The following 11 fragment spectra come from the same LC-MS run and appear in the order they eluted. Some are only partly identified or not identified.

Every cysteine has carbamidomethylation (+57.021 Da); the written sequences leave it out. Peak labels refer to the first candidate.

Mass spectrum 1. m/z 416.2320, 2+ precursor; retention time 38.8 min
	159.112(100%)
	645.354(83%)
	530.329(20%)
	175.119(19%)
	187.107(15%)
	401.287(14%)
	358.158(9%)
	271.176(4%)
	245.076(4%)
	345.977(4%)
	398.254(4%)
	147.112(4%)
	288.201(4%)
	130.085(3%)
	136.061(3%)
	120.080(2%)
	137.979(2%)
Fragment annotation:
  159.112 a2
  175.119 y1
  187.107 b2
  245.076 internal DE
  271.176 y2-NH3
  288.201 y2
  358.158 internal DEI
  401.287 y3
  530.329 y4
  645.354 y5
Interpretation: SVDEIIR - 0.95

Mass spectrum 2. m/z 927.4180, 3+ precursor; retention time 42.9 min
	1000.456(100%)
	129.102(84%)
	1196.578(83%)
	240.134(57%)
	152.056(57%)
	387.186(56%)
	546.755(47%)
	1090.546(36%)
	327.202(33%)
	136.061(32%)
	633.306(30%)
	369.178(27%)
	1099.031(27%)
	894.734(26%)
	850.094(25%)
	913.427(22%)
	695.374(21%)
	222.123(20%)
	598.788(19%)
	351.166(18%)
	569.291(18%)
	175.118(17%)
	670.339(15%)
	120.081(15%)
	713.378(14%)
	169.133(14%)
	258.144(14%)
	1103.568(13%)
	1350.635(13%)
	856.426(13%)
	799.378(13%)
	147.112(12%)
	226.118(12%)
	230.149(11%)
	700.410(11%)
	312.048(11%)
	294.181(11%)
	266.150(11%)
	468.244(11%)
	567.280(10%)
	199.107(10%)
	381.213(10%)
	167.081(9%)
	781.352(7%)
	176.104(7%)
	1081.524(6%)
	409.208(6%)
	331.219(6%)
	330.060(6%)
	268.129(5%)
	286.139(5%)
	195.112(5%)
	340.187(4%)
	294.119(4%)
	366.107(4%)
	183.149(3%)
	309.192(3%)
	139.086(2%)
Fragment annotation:
  120.081 imm. F
  129.102 y1-H2O
  147.112 y1
  199.107 internal PT
  230.149 a2
  240.134 b2-H2O
  258.144 b2
  294.181 y2
  309.192 internal PTK-H2O
  327.202 internal PTK
  340.187 internal PLE
  366.107 internal S(+79.97)PT
  369.178 b3-H2O
  381.213 y3
  387.186 b3
  468.244 y4
  567.280 b5-H2O
  569.291 y5
  598.788 y11(2+)
  633.306 y12-H3PO4(2+)
  670.339 y6
  695.374 b6-H2O
  713.378 b6
  799.378 y7
  913.427 y8
  1000.456 y9
  1081.524 y10-H2O
  1196.578 y11
Interpretation: EKEPTKPLES(+79.97)PTS(+79.97)PVSNETTSSFK - 0.95

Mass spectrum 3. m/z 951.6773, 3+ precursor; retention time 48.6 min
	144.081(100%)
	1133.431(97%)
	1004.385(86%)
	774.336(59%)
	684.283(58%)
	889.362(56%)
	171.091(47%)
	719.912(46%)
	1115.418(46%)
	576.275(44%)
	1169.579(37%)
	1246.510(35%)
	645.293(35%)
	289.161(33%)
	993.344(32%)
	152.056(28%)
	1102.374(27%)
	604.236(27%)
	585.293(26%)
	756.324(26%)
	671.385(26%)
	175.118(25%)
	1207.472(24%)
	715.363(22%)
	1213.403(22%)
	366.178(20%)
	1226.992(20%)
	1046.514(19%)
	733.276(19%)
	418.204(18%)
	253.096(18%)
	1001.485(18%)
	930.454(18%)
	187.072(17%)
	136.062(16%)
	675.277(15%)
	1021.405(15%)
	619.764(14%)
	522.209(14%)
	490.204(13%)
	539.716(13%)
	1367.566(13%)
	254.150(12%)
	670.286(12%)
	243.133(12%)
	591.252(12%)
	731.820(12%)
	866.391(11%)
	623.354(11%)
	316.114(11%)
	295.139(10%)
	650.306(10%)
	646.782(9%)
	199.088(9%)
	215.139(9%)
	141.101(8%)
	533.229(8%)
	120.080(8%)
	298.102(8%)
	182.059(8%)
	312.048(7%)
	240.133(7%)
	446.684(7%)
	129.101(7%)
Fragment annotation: no ion series assigned
Interpretation: unassigned

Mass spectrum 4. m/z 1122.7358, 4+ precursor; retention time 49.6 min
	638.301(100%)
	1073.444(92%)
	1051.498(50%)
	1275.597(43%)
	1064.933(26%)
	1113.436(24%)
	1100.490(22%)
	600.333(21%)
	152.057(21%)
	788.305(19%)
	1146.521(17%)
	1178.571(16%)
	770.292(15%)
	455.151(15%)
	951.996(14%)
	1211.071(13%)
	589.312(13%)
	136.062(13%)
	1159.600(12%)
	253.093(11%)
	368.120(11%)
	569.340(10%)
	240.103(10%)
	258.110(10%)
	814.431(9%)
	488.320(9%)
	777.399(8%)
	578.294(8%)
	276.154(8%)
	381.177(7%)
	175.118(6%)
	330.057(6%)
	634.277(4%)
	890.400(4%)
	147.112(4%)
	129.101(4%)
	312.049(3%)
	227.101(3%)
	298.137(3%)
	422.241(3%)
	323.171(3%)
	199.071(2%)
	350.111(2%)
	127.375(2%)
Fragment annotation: no ion series assigned
Interpretation: unassigned

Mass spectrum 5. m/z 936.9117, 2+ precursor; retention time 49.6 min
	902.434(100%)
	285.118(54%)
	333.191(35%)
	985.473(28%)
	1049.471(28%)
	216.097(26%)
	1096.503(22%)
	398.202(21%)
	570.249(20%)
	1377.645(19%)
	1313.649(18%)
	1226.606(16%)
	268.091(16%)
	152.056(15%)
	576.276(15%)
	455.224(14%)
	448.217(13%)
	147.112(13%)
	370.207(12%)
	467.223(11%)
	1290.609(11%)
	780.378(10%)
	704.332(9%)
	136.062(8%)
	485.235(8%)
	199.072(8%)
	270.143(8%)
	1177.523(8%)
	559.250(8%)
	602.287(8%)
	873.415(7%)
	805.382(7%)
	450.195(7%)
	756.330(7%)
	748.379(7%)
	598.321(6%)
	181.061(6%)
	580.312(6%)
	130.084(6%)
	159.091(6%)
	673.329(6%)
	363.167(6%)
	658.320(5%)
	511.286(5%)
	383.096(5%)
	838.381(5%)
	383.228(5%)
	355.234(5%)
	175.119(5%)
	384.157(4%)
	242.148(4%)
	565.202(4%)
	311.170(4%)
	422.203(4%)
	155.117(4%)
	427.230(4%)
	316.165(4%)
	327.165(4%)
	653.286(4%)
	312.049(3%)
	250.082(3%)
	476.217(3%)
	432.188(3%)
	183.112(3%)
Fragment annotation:
  130.084 y1-NH3
  147.112 y1
  159.091 imm. W
  199.072 b2-NH3
  216.097 b2
  242.148 internal LQ
  285.118 b3-H3PO4
  316.165 y2-NH3
  327.165 internal PTQ
  333.191 y2
  383.096 b3
  398.202 b4-H3PO4
  448.217 y3
  455.224 internal PTQQ
  476.217 internal SLQM(+15.99)
  485.235 b5-H3PO4
  559.250 y4-NH3
  565.202 b5-H2O
  570.249 internal PTQQD
  576.276 y4
  598.321 b6-H3PO4
  704.332 y5
  756.330 internal PTQQDW
  780.378 y13-H3PO4(2+)
  805.382 y6
  873.415 b8-H3PO4
  902.434 y7
  985.473 y8-CH4SO
  1049.471 y8
  1177.523 y9
  1226.606 y10-CH4SO
  1290.609 y10
  1313.649 y11-CH4SO
  1377.645 y11
Interpretation: SQS(+79.97)LSLQM(+15.99)PTQQDWK - 0.99

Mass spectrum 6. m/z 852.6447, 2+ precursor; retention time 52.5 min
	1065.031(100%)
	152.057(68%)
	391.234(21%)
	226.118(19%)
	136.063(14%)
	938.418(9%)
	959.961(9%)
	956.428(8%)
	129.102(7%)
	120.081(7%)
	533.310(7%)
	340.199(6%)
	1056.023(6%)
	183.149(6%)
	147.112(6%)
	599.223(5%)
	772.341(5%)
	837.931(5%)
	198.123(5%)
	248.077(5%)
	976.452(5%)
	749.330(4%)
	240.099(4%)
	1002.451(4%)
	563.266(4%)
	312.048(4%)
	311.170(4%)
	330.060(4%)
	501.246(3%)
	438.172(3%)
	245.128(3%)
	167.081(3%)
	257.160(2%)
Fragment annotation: no ion series assigned
Interpretation: no reliable match

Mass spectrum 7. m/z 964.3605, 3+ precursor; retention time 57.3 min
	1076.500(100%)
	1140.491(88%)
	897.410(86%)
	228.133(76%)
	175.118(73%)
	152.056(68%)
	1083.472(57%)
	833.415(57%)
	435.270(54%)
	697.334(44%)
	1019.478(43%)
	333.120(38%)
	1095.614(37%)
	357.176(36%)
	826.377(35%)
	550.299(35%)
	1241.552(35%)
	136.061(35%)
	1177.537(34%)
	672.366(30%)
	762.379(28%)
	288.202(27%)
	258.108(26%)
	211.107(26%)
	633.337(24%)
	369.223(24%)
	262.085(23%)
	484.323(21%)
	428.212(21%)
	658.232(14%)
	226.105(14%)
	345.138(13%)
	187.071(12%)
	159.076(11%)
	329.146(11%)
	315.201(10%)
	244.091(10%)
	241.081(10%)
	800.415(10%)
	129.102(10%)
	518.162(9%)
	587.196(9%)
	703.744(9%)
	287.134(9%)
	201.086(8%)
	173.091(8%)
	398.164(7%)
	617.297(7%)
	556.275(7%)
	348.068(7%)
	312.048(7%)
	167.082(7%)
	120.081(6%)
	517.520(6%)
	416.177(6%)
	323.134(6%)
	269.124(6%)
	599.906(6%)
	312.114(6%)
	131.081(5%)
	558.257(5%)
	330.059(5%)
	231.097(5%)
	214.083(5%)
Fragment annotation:
  120.081 imm. F
  131.081 internal TG-CO
  159.076 internal TG
  173.091 internal AT
  175.118 y1
  187.071 internal EG
  201.086 internal EA
  211.107 b2-NH3
  228.133 b2
  231.097 internal TE
  244.091 internal QD
  258.108 internal QE
  287.134 internal GGAT
  288.202 y2
  329.146 internal QEA
  345.138 internal TEGG
  357.176 b3
  428.212 b4
  435.270 y3
  550.299 y4
  556.275 b5
  633.337 y5-CH4SO
  697.334 y5
  762.379 y6-CH4SO
  826.377 y6
  833.415 y7-CH4SO
  897.410 y7
  1019.478 y9-CH4SO
  1076.500 y10-CH4SO
  1083.472 y9
  1140.491 y10
  1177.537 y11-CH4SO
  1241.552 y11
Interpretation: VQEAQDS(+79.97)DS(+79.97)DTEGGATGGEAEM(+15.99)DFLR - 0.40 / VQEAQDS(+79.97)DSDT(+79.97)EGGATGGEAEM(+15.99)DFLR - 0.30 / VQEAQDSDS(+79.97)DT(+79.97)EGGATGGEAEM(+15.99)DFLR - 0.25
Positional isomers that this scan does not fully resolve.

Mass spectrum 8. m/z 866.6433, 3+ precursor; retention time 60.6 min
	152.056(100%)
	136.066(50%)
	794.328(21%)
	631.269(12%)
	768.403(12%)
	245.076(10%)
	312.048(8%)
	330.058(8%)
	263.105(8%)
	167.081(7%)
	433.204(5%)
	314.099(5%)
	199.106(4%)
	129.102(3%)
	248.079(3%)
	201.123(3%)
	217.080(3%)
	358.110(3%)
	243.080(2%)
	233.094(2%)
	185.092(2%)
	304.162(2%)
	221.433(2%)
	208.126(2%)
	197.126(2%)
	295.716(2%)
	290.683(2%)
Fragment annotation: no ion series assigned
Interpretation: no reliable match

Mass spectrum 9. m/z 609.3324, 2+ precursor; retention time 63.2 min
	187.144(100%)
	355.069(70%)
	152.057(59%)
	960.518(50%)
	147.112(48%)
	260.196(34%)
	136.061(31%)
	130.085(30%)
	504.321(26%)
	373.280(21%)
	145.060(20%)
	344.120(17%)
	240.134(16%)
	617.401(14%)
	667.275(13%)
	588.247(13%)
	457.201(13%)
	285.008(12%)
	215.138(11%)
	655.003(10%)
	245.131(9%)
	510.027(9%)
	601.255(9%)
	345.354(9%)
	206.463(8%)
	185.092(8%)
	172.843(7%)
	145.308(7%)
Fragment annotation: no ion series assigned
Interpretation: no peptide assigned

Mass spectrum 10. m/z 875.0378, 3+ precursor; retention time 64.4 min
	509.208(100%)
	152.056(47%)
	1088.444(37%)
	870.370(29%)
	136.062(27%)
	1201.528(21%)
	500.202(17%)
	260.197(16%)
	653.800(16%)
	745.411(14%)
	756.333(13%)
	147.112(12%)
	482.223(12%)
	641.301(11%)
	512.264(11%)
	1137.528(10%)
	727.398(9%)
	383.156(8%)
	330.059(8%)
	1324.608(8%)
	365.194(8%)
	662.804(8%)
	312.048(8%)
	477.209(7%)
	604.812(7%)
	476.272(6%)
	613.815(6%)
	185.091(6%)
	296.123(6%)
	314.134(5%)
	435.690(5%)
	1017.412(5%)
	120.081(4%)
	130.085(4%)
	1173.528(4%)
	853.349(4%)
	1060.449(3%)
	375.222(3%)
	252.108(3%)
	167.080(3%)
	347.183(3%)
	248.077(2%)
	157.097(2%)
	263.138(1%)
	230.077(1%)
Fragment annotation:
  120.081 imm. F
  130.085 y1-NH3
  147.112 y1
  230.077 internal DN
  252.108 b2
  260.197 y2
  347.183 b3-H2O
  365.194 b3
  375.222 y3
  435.690 b7(2+)
  476.272 y4
  500.202 b8-H2O(2+)
  509.208 b8(2+)
  512.264 b4
  641.301 b5
  662.804 y12-H3PO4(2+)
  745.411 y7-H3PO4
  756.333 b6
  853.349 b7-NH3
  870.370 b7
  1017.412 b8
  1060.449 a9
  1088.444 b9
  1137.528 y20-H3PO4(2+)
  1173.528 a10
  1201.528 b10
  1324.608 y12-H3PO4
Interpretation: HNLFEDNM(+15.99)ALPS(+79.97)ESVS(+79.97)SLTDLK - 0.30 / HNLFEDNM(+15.99)ALPS(+79.97)ESVSS(+79.97)LTDLK - 0.25 / HNLFEDNM(+15.99)ALPSES(+79.97)VSS(+79.97)LTDLK - 0.20 / HNLFEDNM(+15.99)ALPSES(+79.97)VS(+79.97)SLTDLK - 0.15
Positional isomers that this scan does not fully resolve.

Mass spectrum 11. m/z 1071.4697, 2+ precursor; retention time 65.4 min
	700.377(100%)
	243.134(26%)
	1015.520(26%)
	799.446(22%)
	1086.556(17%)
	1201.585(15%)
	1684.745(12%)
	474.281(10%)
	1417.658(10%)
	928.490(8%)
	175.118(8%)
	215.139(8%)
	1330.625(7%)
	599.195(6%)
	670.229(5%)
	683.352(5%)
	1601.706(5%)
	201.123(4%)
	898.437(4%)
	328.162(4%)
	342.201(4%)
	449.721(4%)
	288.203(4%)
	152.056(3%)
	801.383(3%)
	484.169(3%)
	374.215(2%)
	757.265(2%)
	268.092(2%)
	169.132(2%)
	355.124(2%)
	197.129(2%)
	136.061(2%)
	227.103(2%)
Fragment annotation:
  169.132 internal VP-CO
  175.118 y1
  197.129 internal VP
  201.123 internal VT
  215.139 a2
  227.103 internal PE
  243.134 b2
  288.203 y2
  342.201 b3
  474.281 y3
  683.352 y5-NH3
  700.377 y5
  799.446 y6
  928.490 y7
  1015.520 y8
  1086.556 y9
  1201.585 y10
  1330.625 y11
  1417.658 y12
  1601.706 y14-H3PO4
Interpretation: LEVTS(+79.97)DSEDASEVPEWLR - 0.85 / LEVT(+79.97)SDSEDASEVPEWLR - 0.10
Positional isomers that this scan does not fully resolve.

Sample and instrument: Organism of origin: Mus musculus. Cells lysed in 8 M urea, reduced, alkylated, trypsin-bead digested, C18 desalted; phosphopeptides enriched with TiO2; label-free LC-MS/MS on Q Exactive, Mascot search, Pescal quantification. Conditions of this sample: strain: MMTV-PyMT tumour-derived cancer cells; material: cultured tumour epithelial cells; time: 2 days; extract: phosphopeptides (TiO2 enrichment). The digesting enzyme was trypsin. Analysis was carried out on Q Exactive.